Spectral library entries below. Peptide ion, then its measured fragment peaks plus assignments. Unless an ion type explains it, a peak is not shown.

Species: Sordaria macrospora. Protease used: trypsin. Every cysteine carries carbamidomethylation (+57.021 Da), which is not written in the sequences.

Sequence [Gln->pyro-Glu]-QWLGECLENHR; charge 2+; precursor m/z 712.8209
102.0538	2	Imm-E
110.0712	4	Imm-H
133.0428	5	Imm-C(cam)
159.0770	3	internal GE-CO
171.1126	7	internal LG
175.1188	30	y1
187.0706	7	internal GE
246.1277	3	internal CL-CO
270.1244	13	a2
274.1211	3	internal CL
280.1080	4	b2-H2O
290.0797	1	internal EC
298.1180	16	b2
300.1549	14	internal LGE
312.1780	17	y2
347.1007	11	internal GEC
383.2088	11	a3
403.1619	4	internal ECL
406.1786	2	y6-NH3++
409.1923	6	y3-NH3
411.2024	39	b3
414.6926	6	y6++
426.2206	37	y3
460.1865	4	internal LGEC
468.2239	20	b4
470.2086	4	y7-H2O++
479.2132	4	y7++
499.2106	2	y8-NH3++
507.7245	19	y8++
537.2512	3	y4-H2O
538.2366	5	y4-NH3
555.2628	44	y4
564.2668	15	y9++
597.2651	8	b5
651.3202	2	y5-NH3
668.3475	37	y5
703.8160	2	precursor-H2O++
704.3062	2	precursor-NH3++
810.3666	4	y6-H2O
811.3503	9	y6-NH3
828.3785	76	y6
939.4048	4	y7-H2O
940.3934	2	y7-NH3
957.4160	24	y7
996.4246	5	y8-H2O
997.4170	12	y8-NH3
1014.4459	100	y8
1127.5254	12	y9
Assignment confidence: firm

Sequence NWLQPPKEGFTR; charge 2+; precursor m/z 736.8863
102.0549	1	Imm-E
159.0912	3	Imm-W
175.1187	2	y1
242.1487	2	internal LQ
273.1342	24	a2
283.1187	3	b2-H2O
284.1028	5	b2-NH3
301.1289	33	b2
323.2087	1	internal PPK
396.2015	1	b3-H2O
397.1859	2	b3-NH3
414.2130	28	b3
428.2313	1	internal WLQ
466.2533	12	y8++
480.2560	5	y4
521.7706	2	y9-NH3++
525.2448	1	b4-NH3
542.2726	2	b4
586.8213	1	y10++
609.3002	2	y5
679.8601	1	y11++
728.3723	3	precursor-NH3++
834.4459	10	y7
913.4893	2	y8-H2O
914.4712	4	y8-NH3
931.5001	100	y8
1041.5536	3	y9-H2O
1042.5295	8	y9-NH3
1059.5631	18	y9
1172.6465	15	y10
Assignment confidence: firm

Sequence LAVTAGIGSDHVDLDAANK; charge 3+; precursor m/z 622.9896
130.0862	10	y1-NH3
143.1174	14	internal AV-CO
145.0974	9	internal TA-CO
147.1126	15	y1
157.1332	59	a2
171.1124	8	internal AV
173.0914	9	internal TA
173.1280	12	internal VT-CO
183.1124	13	internal VT-H2O
185.1280	100	b2
201.1230	14	internal VT
230.1126	16	internal TAG
244.1288	8	y2-NH3
254.1497	14	internal AVT-H2O
261.1556	31	y2
272.1605	9	internal AVT
284.1961	10	b3
329.1809	4	internal VTAG
332.1919	13	y3
403.2286	31	y4
518.2527	10	y5
621.2911	8	y12++
631.3402	8	y6
706.3390	14	y14++
741.8658	5	y15++
746.3656	29	y7
792.3842	13	y16++
845.4314	8	y8
1080.4851	3	y10-NH3
1223.5608	10	y12-H2O
1241.5778	39	y12
1337.6309	4	y13-NH3
1354.6670	6	y13
Assignment confidence: firm

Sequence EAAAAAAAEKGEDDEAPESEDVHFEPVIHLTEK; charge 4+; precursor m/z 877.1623
254.1134	9	b3-H2O
272.1237	13	b3
285.1574	4	internal AAAA
298.1406	3	internal EAP
315.1661	3	a4
325.1502	21	b4-H2O
343.1609	11	b4
377.2036	7	y3
386.2031	3	a5
396.1873	20	b5-H2O
414.1985	8	b5
467.2239	10	b6-H2O
485.2359	7	b6
490.2872	5	y4
538.2633	4	b7-H2O
556.2714	4	b7
558.2043	9	internal PESED
627.3455	9	y5
675.3693	5	y11++
740.4240	3	y6
936.5513	21	y8
994.9882	3	y17-NH3++
1003.4957	3	y17++
1007.7900	3	y27+++
1065.5923	14	y9
1070.4449	7	b22-NH3++
1194.6340	5	y10-H2O
1212.6660	20	y10
1282.5471	4	b14-H2O
1311.6021	5	y23++
1312.0942	11	y23++ M+1
1349.7195	15	y11
1448.7697	13	y12
1500.6302	3	b16
1779.8865	13	y15
1908.9203	5	y16
2005.9836	100	y17
2077.0059	12	y18
2206.0530	7	y19
2321.0625	6	y20
2436.1191	6	y21
3092.4360	35	y28
3163.4392	35	y29
3234.4873	19	y30
Assignment confidence: firm

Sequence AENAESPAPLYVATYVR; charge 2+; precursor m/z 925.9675
136.0754	1	Imm-Y
158.0927	2	y1-NH3
173.0921	2	a2
175.1190	4	y1
186.0871	6	internal NA
244.0932	1	internal EN
270.1097	1	internal AES-H2O
288.1194	1	internal AES
297.1188	3	b3-H2O
298.1024	1	b3-NH3
315.1297	15	b3
358.1739	3	a4
369.1397	2	b4-NH3
386.1672	8	b4
402.1626	2	internal NAES
437.2501	2	y3
498.1837	2	b5-NH3
515.2109	3	b5
538.3010	2	y4
541.3066	1	y9++
584.2277	2	b6-H2O
585.2145	3	b6-NH3
602.2416	3	b6
770.3333	1	b8
871.4674	5	y7
984.5548	1	y8
1081.6034	36	y9
1152.6465	7	y10
1249.6936	100	y11
1336.7192	49	y12
1447.7422	2	y13-H2O
1465.7661	18	y13
Assignment confidence: firm

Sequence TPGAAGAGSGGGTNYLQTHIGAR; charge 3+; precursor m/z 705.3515
155.0812	15	internal PG
171.1127	27	a2
175.1189	23	y1
199.1079	21	b2
226.1176	16	internal PGA
256.1292	29	b3
297.1566	11	internal PGAA
299.1713	11	a4
303.1770	53	y3
309.1555	10	b4-H2O
327.1665	25	b4
327.6857	10	y6++
380.1931	14	b5-H2O
398.2028	13	b5
416.2611	34	y4
526.2635	7	b7
553.3212	35	y5
654.3688	70	y6
765.4067	10	y7-NH3
782.4277	100	y7
794.8926	10	y16++
841.3876	10	b12
858.9234	9	y18++
877.5000	6	y8-H2O
895.5111	58	y8
1056.4594	19	b14
1058.5778	33	y9
1172.6082	12	y10
1273.6586	6	y11
1444.7159	10	y14
1699.8262	22	y18-NH3
Assignment confidence: firm